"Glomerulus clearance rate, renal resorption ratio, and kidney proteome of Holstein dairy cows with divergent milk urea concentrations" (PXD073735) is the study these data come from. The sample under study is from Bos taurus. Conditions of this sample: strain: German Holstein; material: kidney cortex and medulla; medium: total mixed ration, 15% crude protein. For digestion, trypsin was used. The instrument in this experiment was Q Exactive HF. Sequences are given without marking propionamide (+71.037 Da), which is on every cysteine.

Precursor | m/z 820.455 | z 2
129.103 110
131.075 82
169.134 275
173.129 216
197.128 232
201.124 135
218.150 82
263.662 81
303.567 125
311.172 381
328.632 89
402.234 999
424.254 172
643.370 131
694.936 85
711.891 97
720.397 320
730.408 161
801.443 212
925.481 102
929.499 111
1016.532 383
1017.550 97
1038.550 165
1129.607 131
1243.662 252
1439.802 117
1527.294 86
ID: SIPVNLSQASGAIPSAK
Estimated confidence: 99%
Chemical formula: C71H122N20O24; Bonds covered: 10 of 16; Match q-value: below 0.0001; Protein match: HEAT repeat-containing protein 5B (HEATR5B, E1BB26)
Peak labels:
218.150: y2
402.234: y4
643.370: y7
730.408: y8
801.443: y9
929.499: y10
1016.532: y11
1129.607: y12
1243.662: y13
1439.802: y15
720.397: y15++
201.124: b2
129.103: y1-H2O
711.891: y15-NH3++
173.129: a2
169.134: internal-PV-CO
197.128: internal-PV
311.172: internal-PVN
424.254: internal-IPVN